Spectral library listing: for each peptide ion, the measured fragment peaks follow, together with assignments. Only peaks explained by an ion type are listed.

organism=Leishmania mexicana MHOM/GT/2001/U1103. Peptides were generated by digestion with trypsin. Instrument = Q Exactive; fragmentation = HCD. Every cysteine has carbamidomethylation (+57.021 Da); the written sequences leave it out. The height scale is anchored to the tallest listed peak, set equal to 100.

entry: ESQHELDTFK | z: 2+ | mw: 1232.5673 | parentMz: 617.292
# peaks
199.072 = 38 b2-H2O
217.082 = 44 b2
294.181 = 81 y2
312.155 = 42 internal LDT-H2O
330.166 = 34 internal LDT
340.152 = 16 internal ELD-H2O
358.162 = 19 internal ELD
395.230 = 77 y3
454.205 = 19 a4
464.190 = 61 b4-H2O
482.199 = 51 b4
495.223 = 70 internal HELD
510.254 = 40 y4
593.230 = 100 b5-H2O
611.246 = 72 b5
623.340 = 36 y5
706.315 = 60 b6-H2O
734.376 = 17 y6-H2O
752.379 = 54 y6
821.343 = 56 b7-H2O
839.345 = 38 b7
889.441 = 18 y7
922.393 = 32 b8-H2O
//
Confidence in the match: 0.99

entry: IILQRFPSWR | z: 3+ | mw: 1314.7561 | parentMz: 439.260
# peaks
199.180 = 51 a2
227.175 = 10 b2
242.150 = 6 internal LQ
274.119 = 4 internal SW
285.166 = 3 internal QR
344.171 = 7 y2-NH3
361.199 = 4 y2
398.251 = 13 internal LQR
416.216 = 2 y6-NH3++
424.730 = 6 y6++
448.230 = 6 y3
480.245 = 5 y7-NH3++
488.759 = 12 y7++
511.335 = 3 internal ILQR
528.259 = 8 y4-NH3
536.790 = 4 y8-NH3++
545.296 = 100 y8++
593.335 = 2 y9-NH3++
601.843 = 34 y9++
675.325 = 5 y5-NH3
692.351 = 31 y5
831.424 = 19 y6-NH3
959.482 = 20 y7-NH3
1072.564 = 7 y8-NH3
//
Confidence in the match: 0.99